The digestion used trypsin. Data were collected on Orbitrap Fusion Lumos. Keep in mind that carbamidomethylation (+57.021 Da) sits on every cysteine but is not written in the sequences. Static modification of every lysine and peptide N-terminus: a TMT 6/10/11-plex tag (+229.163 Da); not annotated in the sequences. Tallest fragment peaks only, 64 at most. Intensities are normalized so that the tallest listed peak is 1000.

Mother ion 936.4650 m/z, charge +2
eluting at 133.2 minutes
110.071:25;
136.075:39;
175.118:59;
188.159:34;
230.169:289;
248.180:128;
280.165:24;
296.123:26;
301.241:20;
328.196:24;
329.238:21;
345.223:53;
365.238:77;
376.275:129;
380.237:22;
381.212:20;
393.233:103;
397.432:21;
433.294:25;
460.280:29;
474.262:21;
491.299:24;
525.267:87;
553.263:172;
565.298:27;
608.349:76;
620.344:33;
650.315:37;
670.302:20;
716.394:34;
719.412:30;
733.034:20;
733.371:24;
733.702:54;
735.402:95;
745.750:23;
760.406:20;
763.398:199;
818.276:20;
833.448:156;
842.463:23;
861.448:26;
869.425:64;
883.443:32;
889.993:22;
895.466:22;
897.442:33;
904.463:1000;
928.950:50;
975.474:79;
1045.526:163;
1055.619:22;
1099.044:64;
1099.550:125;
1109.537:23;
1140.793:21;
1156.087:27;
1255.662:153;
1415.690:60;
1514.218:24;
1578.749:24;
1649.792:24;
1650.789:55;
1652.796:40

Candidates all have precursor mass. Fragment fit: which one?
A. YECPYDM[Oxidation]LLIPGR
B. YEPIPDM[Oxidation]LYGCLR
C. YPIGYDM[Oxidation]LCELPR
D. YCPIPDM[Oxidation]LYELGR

Choice D, YCPIPDM[Oxidation]LYELGR. b and y ions matched in the spectrum: 2 for A, 2 for B, 2 for C and 10 for D.

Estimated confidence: very high
Fragment matches: y1 +R 175.118 | y3 +LG 345.223 | y4 +E 474.262 | y7 +M[Oxidation]LY 897.442 | y9 +PD 1109.537 | b1 +Y 393.233 | b2 +C 553.263 | b3 +P 650.315 | b4 +I 763.398 | b6 +PD 975.474 | y3-NH3 328.196 | y7-CH4SO 833.448 | y9-CH4SO 1045.526 | y11-CH4SO 1255.662 | y12-CH4SO 1415.690 | a1 365.238 | a2 525.267 | a4 735.402 | prec-CH4SO^2 904.463 | imm(Y) 136.075 | whole tag 230.169